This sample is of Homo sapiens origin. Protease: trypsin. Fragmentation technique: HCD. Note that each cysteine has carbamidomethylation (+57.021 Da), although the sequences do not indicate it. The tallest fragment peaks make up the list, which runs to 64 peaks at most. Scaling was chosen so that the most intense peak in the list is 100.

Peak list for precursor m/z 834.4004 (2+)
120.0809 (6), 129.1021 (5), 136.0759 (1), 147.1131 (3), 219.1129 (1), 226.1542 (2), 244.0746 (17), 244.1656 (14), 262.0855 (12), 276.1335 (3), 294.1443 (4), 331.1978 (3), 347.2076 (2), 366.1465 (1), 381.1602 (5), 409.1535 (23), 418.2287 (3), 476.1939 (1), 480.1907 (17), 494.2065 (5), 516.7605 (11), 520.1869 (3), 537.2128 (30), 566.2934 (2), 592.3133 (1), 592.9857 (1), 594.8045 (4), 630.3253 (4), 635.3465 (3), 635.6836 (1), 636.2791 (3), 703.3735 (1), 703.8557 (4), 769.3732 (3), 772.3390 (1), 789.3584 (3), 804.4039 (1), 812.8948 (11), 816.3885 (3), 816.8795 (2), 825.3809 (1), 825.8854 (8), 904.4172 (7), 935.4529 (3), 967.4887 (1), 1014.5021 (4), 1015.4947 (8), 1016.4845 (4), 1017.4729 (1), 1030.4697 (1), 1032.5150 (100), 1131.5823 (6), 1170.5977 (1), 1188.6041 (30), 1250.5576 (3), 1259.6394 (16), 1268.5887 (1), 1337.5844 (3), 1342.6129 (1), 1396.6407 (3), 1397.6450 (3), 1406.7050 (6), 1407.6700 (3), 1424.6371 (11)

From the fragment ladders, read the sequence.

With m/z 834.4004 and charge 2+, the precursor has a neutral mass of 1666.786 Da.

y series (read from the C-terminus; start 19.018, water plus a proton):
y1 147.1131: +128.0953 = K
y2 244.1656: +97.0525 = P
y3 331.1978: +87.0322 = S
y4 418.2287: +87.0309 = S
y6 703.3735: +285.1448 = perhaps E + R, or V + W (order unknown)
y8 935.4529: +232.0794 = perhaps M + T (order unknown)
y9 1032.5150: +97.0621 = P
y10 1131.5823: +99.0673 = V
y11 1188.6041: +57.0218 = G
y12 1259.6394: +71.0353 = A
y13 1406.7050: +147.0656 = F
Step from the final y ion to the whole peptide (MH+): 261.09 = perhaps C(+57.02) + T, or M(+15.99) + N (order unknown)

Reading the b ions from the N-terminus, with a proton (1.007) as the start:
b2 262.0855: +261.0782 = perhaps C(+57.02) + T, or M(+15.99) + N (order unknown)
b3 409.1535: +147.0680 = F
b4 480.1907: +71.0372 = A
b5 537.2128: +57.0221 = G
b6 636.2791: +99.0663 = V
b(n) 1250.5576: +614.2785 = a gap, left open
b(n) 1337.5844: +87.0268 = S
End of the b ladder to MH+ - H2O: 312.20 = perhaps R + R

Combined: [261.0782]FAGVP[232.0794][285.1448]SSPK. These steps give only the mass of each gap.

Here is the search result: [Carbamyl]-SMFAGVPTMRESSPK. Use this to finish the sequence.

- [Carbamyl]-SM: calculated 261.078, observed 261.0782
- TM: calculated 232.088, observed 232.0794
- RE: calculated 285.144, observed 285.1448
Whole peptide: calculated 1666.781 Da, measured 1666.786.

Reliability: confident
Peak annotations: 120.08 imm. F, 129.10 y1-H2O, 147.11 y1, 219.11 int FA, 226.15 y2-H2O, 244.07 b2-H2O, 244.17 y2, 262.09 b2, 276.13 int FAG, 331.20 y3, 381.16 a3, 409.15 b3, 418.23 y4, 480.19 b4, 516.76 y9²⁺, 537.21 b5, 566.29 y10²⁺, 594.80 y11²⁺, 630.33 y12²⁺, 636.28 b6, 703.37 y6, 703.86 y13²⁺, 769.37 y14²⁺, 825.89 precursor-NH3²⁺, 935.45 y8, 1014.50 y9-H2O, 1015.49 y9-NH3, 1032.52 y9, 1131.58 y10, 1170.60 y11-H2O, 1188.60 y11, 1250.56 b11, 1259.64 y12, 1337.58 b12, 1396.64 a13, 1397.65 a13+i, 1406.71 y13, 1424.64 b13